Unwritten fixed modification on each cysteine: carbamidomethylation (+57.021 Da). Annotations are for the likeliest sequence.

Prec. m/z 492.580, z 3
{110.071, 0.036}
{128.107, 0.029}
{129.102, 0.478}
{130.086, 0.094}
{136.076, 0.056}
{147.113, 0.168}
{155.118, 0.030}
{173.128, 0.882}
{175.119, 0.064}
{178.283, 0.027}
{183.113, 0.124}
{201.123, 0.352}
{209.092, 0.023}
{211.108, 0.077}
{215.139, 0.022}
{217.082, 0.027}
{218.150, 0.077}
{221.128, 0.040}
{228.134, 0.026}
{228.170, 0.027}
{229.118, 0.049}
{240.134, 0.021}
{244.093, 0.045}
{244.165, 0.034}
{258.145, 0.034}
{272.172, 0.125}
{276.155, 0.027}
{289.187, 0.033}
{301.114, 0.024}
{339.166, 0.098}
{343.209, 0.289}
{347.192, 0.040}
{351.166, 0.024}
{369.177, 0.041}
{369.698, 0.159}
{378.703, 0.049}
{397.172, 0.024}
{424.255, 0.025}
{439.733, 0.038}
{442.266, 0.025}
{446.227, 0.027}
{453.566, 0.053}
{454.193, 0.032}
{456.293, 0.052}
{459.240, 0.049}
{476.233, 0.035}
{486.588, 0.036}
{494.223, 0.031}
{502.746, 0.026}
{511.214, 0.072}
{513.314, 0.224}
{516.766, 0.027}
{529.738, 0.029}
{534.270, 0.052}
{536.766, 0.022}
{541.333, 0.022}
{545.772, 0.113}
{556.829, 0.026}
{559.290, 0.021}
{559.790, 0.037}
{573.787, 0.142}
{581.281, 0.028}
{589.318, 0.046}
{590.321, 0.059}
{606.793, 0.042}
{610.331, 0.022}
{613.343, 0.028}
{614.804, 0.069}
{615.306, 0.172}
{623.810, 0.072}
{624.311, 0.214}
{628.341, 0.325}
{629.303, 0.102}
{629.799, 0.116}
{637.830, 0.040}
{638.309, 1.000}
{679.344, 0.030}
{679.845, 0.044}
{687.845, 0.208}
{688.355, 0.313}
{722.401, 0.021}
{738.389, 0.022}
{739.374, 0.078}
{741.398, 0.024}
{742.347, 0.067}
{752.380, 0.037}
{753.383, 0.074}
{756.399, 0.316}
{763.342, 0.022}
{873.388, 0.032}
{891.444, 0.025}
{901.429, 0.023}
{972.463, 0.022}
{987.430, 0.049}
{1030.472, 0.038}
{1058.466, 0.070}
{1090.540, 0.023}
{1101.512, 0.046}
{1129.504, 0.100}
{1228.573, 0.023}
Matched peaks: y1-H2O (129.102), y1-NH3 (130.086), y1 (147.113), a2 (173.128), b2-H2O (183.113), b2 (201.123), y2 (218.150), y3 (289.187), y9 2+ (516.766), y5 (534.270), y10 2+ (573.787), y11-H2O 2+ (629.303), b11 2+ (629.799), y11 2+ (638.309), y12 2+ (687.845), y7 (763.342), y8-H2O (901.429)
Top hit: TVENLRNDMNAAK
Conf.: 99%
Other contenders: n/a
PTMs: none; Calculated monoisotopic mass: 1474.7198 Da; Backbone bonds with an ion: 9 of 12; Taxon: Homo sapiens; Precursor neutral mass: 1474.718 Da; Order taken from the database: L5-R6, N7-D8, M9-N10

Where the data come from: The origin of the sample is Homo sapiens. Sample details: strain: U2OS; material: cells; genotype: overexpression of TMEM55B-GFP; extract: GFP immunoprecipitation, gel bands. Digestion: trypsin. Instrument = Orbitrap Fusion Lumos; fragmentation = HCD.